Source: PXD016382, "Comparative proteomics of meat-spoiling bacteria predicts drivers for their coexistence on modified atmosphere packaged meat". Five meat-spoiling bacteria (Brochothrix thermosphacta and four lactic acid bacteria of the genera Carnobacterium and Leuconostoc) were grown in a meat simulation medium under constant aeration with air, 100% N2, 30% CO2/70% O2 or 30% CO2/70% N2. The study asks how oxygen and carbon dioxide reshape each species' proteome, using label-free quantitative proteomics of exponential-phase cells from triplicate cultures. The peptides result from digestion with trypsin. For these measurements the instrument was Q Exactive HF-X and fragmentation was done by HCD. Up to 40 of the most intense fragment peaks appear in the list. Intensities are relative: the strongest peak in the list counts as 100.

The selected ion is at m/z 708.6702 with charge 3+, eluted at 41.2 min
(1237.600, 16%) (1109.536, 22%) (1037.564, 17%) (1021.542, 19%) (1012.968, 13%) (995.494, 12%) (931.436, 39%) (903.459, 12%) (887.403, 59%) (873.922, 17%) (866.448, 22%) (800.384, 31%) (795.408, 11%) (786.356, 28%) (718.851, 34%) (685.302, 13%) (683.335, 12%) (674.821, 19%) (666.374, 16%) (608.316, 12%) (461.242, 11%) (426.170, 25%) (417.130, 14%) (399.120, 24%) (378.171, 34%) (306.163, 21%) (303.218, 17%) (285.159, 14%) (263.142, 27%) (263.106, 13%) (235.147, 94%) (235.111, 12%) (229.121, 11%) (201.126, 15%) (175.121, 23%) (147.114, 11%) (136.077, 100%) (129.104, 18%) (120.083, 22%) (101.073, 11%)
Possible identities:
  VYDFYAQQNEAEYAEKR, probability 99%
Modified residues: none
Elemental formula: C95H134N24O32
Calculated mass: 2122.9596 Da
Mass error: +13.7 ppm
Matched intensity: 74%
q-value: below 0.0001
Precursor neutral mass: 2122.989 Da
What each peak is:
  101.073 Q immonium
  120.083 F immonium
  136.077 Y immonium
  175.121 y1
  235.111 YA internal
  235.147 a2
  263.106 DF internal
  263.142 b2
  303.218 y2
  378.171 b3
  426.170 YDF internal
  666.374 y5
  674.821 y11-NH3++
  683.335 y11++
  718.851 y12++
  795.408 y6
  800.384 y13++
  866.448 y7
  873.922 y14++
  887.403 b7
  931.436 y15++
  995.494 y8
  1012.968 y16++
  1109.536 y9
  1237.600 y10